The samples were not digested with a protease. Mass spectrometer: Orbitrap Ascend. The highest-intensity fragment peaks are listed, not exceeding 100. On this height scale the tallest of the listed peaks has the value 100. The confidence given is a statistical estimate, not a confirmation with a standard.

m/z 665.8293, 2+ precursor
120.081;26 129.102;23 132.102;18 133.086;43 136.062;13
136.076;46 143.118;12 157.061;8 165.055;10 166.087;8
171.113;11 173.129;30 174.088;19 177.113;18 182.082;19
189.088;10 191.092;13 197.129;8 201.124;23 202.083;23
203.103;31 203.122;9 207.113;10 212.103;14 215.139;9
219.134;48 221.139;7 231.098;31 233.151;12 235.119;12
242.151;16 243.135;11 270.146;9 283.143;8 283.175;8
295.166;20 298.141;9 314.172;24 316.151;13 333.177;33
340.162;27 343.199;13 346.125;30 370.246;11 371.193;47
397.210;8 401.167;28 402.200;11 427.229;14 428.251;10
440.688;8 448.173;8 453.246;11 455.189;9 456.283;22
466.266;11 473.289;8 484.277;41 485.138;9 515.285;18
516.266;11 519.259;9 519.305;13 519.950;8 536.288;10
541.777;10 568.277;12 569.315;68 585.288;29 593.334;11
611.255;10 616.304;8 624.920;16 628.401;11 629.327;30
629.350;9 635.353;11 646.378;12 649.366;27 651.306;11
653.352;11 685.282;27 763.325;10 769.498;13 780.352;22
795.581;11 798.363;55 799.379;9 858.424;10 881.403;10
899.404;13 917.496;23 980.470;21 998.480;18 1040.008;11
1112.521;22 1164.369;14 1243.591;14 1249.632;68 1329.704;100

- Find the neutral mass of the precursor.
  The value is 1329.644 Da, the product of (m/z − 1.00728) and 2.

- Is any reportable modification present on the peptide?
  No, nothing to report.

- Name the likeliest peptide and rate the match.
  * TEDPNQLTVNSL, near certain, 99%

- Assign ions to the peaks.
  132.102 is y1; 219.134 is y2; 333.177 is y3; 646.378 is y6; 231.098 is b2; 346.125 is b3; 685.282 is b6; 798.363 is b7; 899.404 is b8; 998.480 is b9; 1112.521 is b10; 201.124 is y2-H2O; 316.151 is y3-NH3; 515.285 is y5-H2O; 516.266 is y5-NH3; 629.350 is y6-NH3; 780.352 is b7-H2O; 881.403 is b8-H2O; 980.470 is b9-H2O; 203.103 is a2; 340.162 is internal PNQ; 343.199 is internal QLT; 402.200 is internal TVNS; 428.251 is internal LTVN; 453.246 is internal PNQL; 455.189 is internal DPNQ

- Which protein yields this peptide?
  Nuclear factor erythroid 2-related factor 2 (NFE2L2, Q16236), residues 260 to 271.

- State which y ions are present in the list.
  y1, y2, y3 and y6.